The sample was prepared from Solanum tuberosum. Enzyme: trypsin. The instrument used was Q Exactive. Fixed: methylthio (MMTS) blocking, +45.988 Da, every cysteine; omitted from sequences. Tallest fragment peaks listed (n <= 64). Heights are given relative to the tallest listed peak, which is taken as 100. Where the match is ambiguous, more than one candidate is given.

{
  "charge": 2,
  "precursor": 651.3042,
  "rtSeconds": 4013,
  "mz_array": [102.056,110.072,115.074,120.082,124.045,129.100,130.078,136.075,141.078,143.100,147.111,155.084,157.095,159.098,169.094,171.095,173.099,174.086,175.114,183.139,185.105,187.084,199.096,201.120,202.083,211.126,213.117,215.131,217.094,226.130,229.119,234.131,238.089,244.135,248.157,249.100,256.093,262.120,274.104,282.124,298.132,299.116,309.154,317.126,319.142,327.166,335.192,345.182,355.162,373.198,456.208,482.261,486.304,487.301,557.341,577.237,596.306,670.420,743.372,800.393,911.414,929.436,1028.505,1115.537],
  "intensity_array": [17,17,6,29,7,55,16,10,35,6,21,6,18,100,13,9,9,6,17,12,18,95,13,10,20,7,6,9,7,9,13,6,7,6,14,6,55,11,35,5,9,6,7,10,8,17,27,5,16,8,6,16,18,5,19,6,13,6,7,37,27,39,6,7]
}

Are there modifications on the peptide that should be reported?
No modifications to list.

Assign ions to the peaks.
147.111 y1 +K, 335.192 y3 +ST, 482.261 y4 +F, 596.306 y5 +N, 743.372 y6 +F, 800.393 y7 +G, 929.436 y8 +E, 1028.505 y9 +V, 1115.537 y10 +S, 274.104 b3 +GES, 129.100 y1-H2O, 256.093 b3-H2O, 355.162 b4-H2O, 319.142 int. GFN, 102.056 immonium E, 120.082 immonium F

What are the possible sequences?
GESVEGFNFSTK
Posterior probability: 99%

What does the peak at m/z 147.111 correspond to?
m/z 147.111 is due to y1, that is, the last residue (K), charge 1+.

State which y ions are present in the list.
y1, y3, y4, y5, y6, y7, y8, y9 and y10.

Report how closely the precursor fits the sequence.
Theoretical m/z 651.3040; mass error +0.2 ppm.